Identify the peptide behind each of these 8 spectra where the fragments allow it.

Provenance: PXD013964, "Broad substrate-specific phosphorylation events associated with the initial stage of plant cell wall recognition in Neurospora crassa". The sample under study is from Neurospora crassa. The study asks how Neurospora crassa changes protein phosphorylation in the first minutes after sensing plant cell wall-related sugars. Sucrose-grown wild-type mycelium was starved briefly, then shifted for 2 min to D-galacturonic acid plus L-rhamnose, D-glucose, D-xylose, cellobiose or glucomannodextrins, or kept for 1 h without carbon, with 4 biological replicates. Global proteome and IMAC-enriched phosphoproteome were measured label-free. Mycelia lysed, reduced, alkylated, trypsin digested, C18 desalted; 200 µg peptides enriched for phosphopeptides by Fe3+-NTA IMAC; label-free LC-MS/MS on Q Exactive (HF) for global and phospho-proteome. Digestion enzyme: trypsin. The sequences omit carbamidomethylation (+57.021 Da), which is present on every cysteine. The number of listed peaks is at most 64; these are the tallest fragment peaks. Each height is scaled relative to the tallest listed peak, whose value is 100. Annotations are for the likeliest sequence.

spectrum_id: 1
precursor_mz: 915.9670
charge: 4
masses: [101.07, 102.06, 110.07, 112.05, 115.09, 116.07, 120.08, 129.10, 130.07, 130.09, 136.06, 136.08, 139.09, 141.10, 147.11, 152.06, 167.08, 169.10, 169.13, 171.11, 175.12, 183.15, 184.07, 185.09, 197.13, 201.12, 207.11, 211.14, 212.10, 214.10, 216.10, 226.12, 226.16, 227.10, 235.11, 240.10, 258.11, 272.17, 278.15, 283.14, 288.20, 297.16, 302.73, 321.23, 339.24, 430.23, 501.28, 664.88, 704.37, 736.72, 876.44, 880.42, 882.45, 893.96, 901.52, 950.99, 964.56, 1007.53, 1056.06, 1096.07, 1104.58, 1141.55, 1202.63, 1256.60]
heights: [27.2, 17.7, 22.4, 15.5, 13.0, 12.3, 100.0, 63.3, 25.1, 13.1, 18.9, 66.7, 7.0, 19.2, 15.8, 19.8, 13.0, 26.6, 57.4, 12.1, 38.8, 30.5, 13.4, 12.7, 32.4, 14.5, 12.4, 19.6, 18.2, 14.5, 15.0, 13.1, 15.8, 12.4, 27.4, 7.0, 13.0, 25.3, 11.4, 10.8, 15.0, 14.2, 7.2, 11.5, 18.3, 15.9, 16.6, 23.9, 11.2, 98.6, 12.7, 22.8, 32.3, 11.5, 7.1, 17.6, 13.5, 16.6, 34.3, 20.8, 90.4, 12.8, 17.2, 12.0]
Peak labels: [(101.07, "immonium Q"), (102.06, "immonium E"), (136.08, "immonium Y"), (175.12, "y1"), (216.10, "internal-SGA"), (226.16, "b2"), (272.17, "y2"), (321.23, "b3-18"), (339.24, "b3"), (664.88, "y11^2"), (704.37, "y19^3"), (736.72, "y20^3"), (893.96, "y16^2"), (901.52, "b9-98"), (950.99, "y17^2"), (1007.53, "y18^2"), (1056.06, "y19^2"), (1096.07, "y20-17^2"), (1104.58, "y20^2"), (1256.60, "b11")]
Candidate: KPLPVS[+79.9663]PAEQEPVPPLNSGAQDYNQILAPTRPR with an M+1 precursor [high, 85%] / other [very low, 15%]
Calculated mass: 3658.8509 Da | Share of listed intensity explained: 39%

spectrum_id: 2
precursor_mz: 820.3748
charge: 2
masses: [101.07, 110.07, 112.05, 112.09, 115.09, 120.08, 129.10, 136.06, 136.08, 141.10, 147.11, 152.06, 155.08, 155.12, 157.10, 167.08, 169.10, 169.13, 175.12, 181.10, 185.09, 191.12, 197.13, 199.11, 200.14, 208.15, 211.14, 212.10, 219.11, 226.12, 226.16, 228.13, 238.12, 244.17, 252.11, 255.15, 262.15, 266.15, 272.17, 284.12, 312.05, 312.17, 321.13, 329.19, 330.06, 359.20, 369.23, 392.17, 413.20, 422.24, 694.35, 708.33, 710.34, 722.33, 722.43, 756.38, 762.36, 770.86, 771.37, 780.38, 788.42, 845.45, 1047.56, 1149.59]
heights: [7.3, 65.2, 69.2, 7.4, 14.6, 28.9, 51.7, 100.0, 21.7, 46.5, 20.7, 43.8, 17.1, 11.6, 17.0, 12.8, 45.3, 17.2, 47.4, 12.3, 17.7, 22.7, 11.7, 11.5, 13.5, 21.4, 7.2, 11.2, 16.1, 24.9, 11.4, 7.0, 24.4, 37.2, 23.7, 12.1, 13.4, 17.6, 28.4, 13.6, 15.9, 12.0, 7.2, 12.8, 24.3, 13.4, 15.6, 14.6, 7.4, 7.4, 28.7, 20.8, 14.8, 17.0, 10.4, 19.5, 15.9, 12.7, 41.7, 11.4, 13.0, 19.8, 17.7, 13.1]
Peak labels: [(110.07, "immonium H"), (129.10, "y1-18"), (147.11, "y1"), (252.11, "b2"), (321.13, "b3-98"), (392.17, "b4-98"), (762.36, "b8-98"), (1149.59, "y11")]
Candidate: HNS[+79.9663]APTTATTTTLDK with an M+1 precursor [very low, 35%] / other [moderate, 65%]

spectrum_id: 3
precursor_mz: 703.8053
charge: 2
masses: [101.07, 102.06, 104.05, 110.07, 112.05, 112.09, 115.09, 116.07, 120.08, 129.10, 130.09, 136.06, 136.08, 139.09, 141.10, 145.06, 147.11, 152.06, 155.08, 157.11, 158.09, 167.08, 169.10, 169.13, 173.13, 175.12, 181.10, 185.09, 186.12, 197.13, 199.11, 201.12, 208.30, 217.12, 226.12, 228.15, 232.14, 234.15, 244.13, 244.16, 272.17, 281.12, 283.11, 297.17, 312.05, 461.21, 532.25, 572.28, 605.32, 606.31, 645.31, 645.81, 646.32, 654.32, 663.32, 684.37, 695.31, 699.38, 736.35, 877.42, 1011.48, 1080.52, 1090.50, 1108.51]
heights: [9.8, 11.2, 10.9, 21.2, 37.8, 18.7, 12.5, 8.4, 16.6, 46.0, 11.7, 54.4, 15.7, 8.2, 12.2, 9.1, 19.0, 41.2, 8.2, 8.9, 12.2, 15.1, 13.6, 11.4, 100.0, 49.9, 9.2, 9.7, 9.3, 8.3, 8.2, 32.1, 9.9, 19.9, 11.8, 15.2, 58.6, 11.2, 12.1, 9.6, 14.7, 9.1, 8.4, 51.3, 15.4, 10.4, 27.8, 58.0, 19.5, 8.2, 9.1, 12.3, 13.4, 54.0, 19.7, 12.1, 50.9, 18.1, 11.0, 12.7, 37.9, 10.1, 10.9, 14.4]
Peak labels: [(112.09, "immonium R-17"), (136.08, "immonium Y"), (157.11, "y1-18"), (158.09, "y1-17"), (173.13, "a2"), (175.12, "y1"), (201.12, "b2"), (232.14, "y2"), (461.21, "y4"), (532.25, "y5"), (695.31, "y6"), (877.42, "y8-98"), (1108.51, "y11-98")]
Candidate: SISGSS[+79.9663]IYANDGR [moderate, 70%] / SISGS[+79.9663]SIYANDGR [very low, 15%] / other [very low, 15%]
These differ only in where the modification sits.

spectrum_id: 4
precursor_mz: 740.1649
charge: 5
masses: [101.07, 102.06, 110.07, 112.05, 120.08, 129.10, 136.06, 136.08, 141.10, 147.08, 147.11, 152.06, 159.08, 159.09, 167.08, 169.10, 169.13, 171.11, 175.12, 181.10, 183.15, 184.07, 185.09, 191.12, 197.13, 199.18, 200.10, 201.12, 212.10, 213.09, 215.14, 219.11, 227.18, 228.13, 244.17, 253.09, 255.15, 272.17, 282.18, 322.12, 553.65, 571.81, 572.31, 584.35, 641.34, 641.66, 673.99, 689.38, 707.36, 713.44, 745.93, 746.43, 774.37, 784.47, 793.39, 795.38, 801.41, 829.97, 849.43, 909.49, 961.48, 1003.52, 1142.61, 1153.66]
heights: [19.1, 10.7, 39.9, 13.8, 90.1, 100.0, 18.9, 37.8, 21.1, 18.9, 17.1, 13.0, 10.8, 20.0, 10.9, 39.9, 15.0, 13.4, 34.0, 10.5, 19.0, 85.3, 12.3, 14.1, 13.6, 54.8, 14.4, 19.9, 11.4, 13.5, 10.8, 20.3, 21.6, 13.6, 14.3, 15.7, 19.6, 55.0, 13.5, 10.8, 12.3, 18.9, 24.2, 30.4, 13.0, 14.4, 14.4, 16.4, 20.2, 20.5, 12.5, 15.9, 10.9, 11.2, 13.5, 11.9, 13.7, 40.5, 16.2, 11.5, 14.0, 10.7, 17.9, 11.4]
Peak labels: [(101.07, "immonium Q"), (102.06, "immonium E"), (110.07, "immonium H"), (129.10, "y1-18"), (147.11, "y1"), (228.13, "b2"), (244.17, "y2"), (553.65, "y16^3"), (584.35, "y5"), (689.38, "y13^2"), (745.93, "y14^2"), (746.43, "y14^2+i"), (784.47, "y7"), (793.39, "b8-98"), (829.97, "y16^2"), (1142.61, "y23-18^2")]
Candidate: INGDAPS[+79.9663]RPQT[+79.9663]PAETLASAPALALNSHASLPSRPK with an M+1 precursor [low, 40%] / INGDAPS[+79.9663]RPQTPAETLAS[+79.9663]APALALNSHASLPSRPK with an M+1 precursor [very low, 20%] / INGDAPSRPQT[+79.9663]PAETLAS[+79.9663]APALALNSHASLPSRPK with an M+1 precursor [very low, 15%] / INGDAPS[+79.9663]RPQTPAET[+79.9663]LASAPALALNSHASLPSRPK with an M+1 precursor [very low, 10%] / other [very low, 15%]
These differ only in where the modification sits.

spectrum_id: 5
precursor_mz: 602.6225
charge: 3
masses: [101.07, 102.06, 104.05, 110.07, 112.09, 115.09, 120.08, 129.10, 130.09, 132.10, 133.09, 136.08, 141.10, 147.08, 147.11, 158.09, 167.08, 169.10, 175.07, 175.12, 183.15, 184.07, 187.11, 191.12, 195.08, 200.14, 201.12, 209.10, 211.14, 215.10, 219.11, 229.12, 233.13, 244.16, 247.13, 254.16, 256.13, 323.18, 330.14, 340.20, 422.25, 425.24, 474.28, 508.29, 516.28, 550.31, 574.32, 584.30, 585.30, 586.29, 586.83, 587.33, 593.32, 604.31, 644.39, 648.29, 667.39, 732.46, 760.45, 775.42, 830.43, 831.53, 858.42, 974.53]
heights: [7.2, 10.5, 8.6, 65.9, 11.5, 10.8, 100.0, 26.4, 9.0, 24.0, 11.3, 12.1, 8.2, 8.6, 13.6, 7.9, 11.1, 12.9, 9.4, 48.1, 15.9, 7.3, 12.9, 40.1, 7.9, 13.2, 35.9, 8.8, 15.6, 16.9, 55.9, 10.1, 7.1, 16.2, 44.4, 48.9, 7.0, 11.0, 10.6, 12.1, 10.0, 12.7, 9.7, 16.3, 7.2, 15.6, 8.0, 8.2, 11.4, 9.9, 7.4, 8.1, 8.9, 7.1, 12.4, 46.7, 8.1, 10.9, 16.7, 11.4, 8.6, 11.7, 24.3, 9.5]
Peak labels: [(102.06, "immonium E"), (104.05, "immonium M"), (112.09, "immonium R-17"), (129.10, "y1-18"), (130.09, "y1-17"), (136.08, "immonium Y"), (147.08, "a2"), (147.11, "y1"), (175.07, "b2"), (256.13, "b3-18"), (474.28, "y4"), (644.39, "y6"), (775.42, "y7")]
Candidate: SSVS[+79.9663]PYSLEMGLGNRK with an M+1 precursor [very low, 35%] / SSVSPY[+79.9663]SLEMGLGNRK with an M+1 precursor [very low, 10%] / other [low, 55%]
These differ only in where the modification sits.

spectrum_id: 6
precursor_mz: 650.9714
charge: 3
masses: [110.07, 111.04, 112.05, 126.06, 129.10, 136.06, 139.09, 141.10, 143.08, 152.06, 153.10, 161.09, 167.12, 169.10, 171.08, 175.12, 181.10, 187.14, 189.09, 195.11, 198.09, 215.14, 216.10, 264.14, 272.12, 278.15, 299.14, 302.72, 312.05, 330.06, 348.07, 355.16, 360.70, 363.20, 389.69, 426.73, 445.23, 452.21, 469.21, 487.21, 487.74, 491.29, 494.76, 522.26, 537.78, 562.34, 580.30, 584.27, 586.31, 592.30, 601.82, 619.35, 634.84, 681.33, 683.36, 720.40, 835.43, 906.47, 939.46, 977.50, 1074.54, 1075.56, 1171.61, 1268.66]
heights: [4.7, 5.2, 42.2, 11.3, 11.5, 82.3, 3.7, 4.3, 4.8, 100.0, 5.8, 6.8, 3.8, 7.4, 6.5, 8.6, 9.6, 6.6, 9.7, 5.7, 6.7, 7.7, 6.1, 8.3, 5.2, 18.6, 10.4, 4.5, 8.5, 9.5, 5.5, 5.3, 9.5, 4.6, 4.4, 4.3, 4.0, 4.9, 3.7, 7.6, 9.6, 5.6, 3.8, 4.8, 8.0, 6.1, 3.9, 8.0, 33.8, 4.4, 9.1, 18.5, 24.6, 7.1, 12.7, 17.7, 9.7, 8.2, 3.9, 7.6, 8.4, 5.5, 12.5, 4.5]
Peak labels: [(129.10, "y1-18"), (161.09, "a2"), (171.08, "b2-18"), (189.09, "b2"), (198.09, "internal-GAS-18"), (216.10, "internal-GAS"), (272.12, "b3-18"), (355.16, "internal-PAAD"), (360.70, "y7^2"), (363.20, "internal-PPPA"), (445.23, "y9-17^2"), (452.21, "internal-PPAAD"), (487.21, "b5-98"), (491.29, "y4"), (537.78, "y11^2"), (562.34, "y5"), (584.27, "b6-98"), (586.31, "y12^2"), (619.35, "y6"), (634.84, "y13^2"), (681.33, "b7-98"), (683.36, "y14^2"), (720.40, "y7"), (835.43, "y8"), (906.47, "y9"), (977.50, "y10"), (1074.54, "y11"), (1171.61, "y12"), (1268.66, "y13")]
Candidate: TSTNT[+79.9663]PPPPAADTGASTRK with an M+1 precursor [moderate, 70%] / TST[+79.9663]NTPPPPAADTGASTRK with an M+1 precursor [very low, 15%] / TS[+79.9663]TNTPPPPAADTGASTRK with an M+1 precursor [very low, 10%]
These differ only in where the modification sits.

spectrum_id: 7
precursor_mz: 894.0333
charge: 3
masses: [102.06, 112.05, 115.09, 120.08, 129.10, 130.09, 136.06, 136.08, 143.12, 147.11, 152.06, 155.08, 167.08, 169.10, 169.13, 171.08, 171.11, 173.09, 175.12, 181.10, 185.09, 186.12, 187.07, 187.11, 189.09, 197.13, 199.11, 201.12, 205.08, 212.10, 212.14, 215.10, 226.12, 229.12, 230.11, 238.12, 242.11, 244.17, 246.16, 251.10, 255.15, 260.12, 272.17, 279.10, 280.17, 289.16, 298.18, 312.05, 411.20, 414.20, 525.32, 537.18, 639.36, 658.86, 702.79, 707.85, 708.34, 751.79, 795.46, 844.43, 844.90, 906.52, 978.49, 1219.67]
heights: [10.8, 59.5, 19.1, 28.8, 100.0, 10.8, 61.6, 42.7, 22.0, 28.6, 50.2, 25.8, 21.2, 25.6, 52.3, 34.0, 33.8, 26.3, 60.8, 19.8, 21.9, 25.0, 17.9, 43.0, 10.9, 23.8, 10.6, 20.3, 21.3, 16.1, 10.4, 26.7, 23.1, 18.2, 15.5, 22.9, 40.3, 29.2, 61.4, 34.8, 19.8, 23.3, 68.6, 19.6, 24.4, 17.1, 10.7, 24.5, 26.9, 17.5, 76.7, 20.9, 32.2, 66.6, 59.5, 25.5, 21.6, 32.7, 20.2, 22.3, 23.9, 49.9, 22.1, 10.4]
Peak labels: [(120.08, "immonium F"), (171.08, "b2-18"), (175.12, "y1"), (186.12, "y3^2"), (189.09, "b2"), (212.10, "internal-SAA-18"), (230.11, "internal-SAA"), (242.11, "b3-18"), (255.15, "y2-17"), (260.12, "b3"), (272.17, "y2"), (414.20, "b5-18"), (525.32, "y5"), (639.36, "y6"), (658.86, "y13-98^2"), (707.85, "y13^2"), (906.52, "y9"), (1219.67, "y12-98")]
Candidate: TSAATMSS[+79.9663]NPGT[+79.9663]PPFS[+79.9663]PGLNPGVPR [very low, 20%] / TSAATMS[+79.9663]SNPGT[+79.9663]PPFS[+79.9663]PGLNPGVPR [very low, 15%] / TSAAT[+79.9663]MSSNPGT[+79.9663]PPFS[+79.9663]PGLNPGVPR [very low, 15%] / TSAATMS[+79.9663]S[+79.9663]NPGTPPFS[+79.9663]PGLNPGVPR [very low, 10%] / other [low, 40%]
These differ only in where the modification sits.

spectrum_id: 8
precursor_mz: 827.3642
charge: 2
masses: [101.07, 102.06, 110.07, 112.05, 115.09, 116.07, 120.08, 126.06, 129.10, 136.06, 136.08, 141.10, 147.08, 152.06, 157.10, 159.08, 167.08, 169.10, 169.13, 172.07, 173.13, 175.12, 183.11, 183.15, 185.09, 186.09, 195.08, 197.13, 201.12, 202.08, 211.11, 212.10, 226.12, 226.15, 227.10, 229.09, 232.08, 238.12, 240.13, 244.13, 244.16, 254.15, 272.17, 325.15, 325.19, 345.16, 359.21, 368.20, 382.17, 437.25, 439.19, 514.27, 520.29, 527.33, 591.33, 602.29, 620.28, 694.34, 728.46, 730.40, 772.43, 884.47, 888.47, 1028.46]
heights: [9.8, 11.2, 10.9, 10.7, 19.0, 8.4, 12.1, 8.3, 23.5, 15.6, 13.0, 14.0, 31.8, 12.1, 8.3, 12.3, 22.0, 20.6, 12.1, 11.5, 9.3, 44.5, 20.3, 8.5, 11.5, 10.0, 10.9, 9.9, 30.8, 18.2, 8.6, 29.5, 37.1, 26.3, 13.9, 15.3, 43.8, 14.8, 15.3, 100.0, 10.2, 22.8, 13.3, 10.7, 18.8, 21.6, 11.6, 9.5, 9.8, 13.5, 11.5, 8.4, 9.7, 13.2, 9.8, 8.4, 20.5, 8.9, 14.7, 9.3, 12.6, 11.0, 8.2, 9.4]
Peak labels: none
Candidate: no peptide assigned